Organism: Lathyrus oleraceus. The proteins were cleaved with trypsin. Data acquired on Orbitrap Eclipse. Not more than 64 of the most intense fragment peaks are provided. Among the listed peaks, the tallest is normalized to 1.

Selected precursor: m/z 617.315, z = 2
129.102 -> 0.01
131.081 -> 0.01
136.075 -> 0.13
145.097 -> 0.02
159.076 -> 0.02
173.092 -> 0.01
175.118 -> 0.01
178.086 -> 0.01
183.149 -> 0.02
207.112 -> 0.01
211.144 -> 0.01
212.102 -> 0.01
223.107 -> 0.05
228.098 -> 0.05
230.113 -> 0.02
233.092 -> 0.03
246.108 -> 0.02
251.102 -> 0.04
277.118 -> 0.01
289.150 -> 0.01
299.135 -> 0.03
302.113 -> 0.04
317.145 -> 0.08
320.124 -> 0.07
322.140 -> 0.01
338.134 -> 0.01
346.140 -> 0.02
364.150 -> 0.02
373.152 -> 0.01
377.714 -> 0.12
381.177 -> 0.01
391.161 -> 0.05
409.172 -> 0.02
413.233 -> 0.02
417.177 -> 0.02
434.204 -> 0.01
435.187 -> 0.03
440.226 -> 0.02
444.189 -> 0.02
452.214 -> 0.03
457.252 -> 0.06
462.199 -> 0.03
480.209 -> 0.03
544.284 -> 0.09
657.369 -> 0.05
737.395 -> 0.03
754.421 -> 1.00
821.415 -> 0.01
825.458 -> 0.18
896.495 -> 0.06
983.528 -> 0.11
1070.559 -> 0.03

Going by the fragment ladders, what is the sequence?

The precursor ion (m/z 617.315, charge 2+) has a neutral mass of 1232.615 Da.

y ions: C-terminus first, starting mass water plus a proton (19.018):
y1 175.118: +156.100 = R
y 457.252: +282.134 = an unresolved gap
y 544.284: +87.032 = S
y 657.369: +113.085 = L/I
y 754.421: +97.052 = P
y 825.458: +71.037 = A
y 896.495: +71.037 = A
y 983.528: +87.033 = S
y 1070.559: +87.031 = S
End of the y ladder to MH+: 163.06 = Y

b series read N-terminus first; origin at a proton (1.007):
b2 251.102: +250.095 = a gap, perhaps S + Y
b3 338.134: +87.032 = S
b4 409.172: +71.038 = A
b5 480.209: +71.037 = A

What the steps support is YSSAAPLS[282.134 Da]R; they leave the rest open. Mass does not tell L from I, so L stands for either.

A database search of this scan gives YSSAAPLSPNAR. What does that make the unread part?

PNA accounts for the 282.134 gap (calc. 282.133).
The whole peptide comes to 1232.615 Da, against 1232.615 measured.

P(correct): 99%
Peaks accounted for: 175.118: y1, 457.252: y4, 544.284: y5, 657.369: y6, 754.421: y7, 377.714: y7²⁺, 825.458: y8, 413.233: y8²⁺, 896.495: y9, 983.528: y10, 1070.559: y11, 251.102: b2, 338.134: b3, 409.172: b4, 480.209: b5, 440.226: y4-NH3, 737.395: y7-NH3, 233.092: b2-H2O, 320.124: b3-H2O, 391.161: b4-H2O, 462.199: b5-H2O, 223.107: a2, 381.177: a4, 452.214: a5, 131.081: int SA-CO, 159.076: int SA, 183.149: int PL-CO, 211.144: int PL, 212.102: int PN, 228.098: int SSA-H2O, 230.113: int SAA, 246.108: int SSA, 299.135: int SPN, 317.145: int SSAA, 136.075: imm. Y